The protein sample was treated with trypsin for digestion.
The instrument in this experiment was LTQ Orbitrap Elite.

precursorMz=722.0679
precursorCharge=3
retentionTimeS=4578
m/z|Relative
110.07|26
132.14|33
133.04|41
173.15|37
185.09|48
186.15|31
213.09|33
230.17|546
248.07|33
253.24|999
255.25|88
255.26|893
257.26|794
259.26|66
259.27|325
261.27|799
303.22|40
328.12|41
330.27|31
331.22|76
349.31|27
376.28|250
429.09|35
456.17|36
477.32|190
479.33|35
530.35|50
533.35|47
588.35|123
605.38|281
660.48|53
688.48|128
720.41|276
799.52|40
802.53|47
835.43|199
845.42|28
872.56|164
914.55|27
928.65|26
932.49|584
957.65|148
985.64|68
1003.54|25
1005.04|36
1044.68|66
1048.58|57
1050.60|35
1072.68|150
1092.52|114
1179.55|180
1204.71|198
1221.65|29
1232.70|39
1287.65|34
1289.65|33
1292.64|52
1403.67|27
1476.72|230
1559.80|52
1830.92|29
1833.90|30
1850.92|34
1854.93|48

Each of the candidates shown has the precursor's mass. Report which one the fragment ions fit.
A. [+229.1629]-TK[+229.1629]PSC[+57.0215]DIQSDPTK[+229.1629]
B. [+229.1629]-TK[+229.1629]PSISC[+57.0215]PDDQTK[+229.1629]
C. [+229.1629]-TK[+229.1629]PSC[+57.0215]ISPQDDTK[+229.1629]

B = [+229.1629]-TK[+229.1629]PSISC[+57.0215]PDDQTK[+229.1629]. The counts of b and y ions that match are 7 for A, 17 for B and 10 for C.

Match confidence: high
Annotation: imm C(cam) = 133.04 | whole tag = 230.17 | a1 = 303.22 | int PDD = 328.12 | b1 = 331.22 | y1 = 376.28 | int PDDQ = 456.17 | y2 = 477.32 | y3-NH3 = 588.35 | y3 = 605.38 | a2 = 660.48 | b2 = 688.48 | y4 = 720.41 | y5 = 835.43 | b4 = 872.56 | y6 = 932.49 | a5 = 957.65 | b5 = 985.64 | a6 = 1044.68 | b6 = 1072.68 | y7 = 1092.52 | y8 = 1179.55 | a7 = 1204.71 | b7 = 1232.70 | y9 = 1292.64 | y11 = 1476.72 | b10 = 1559.80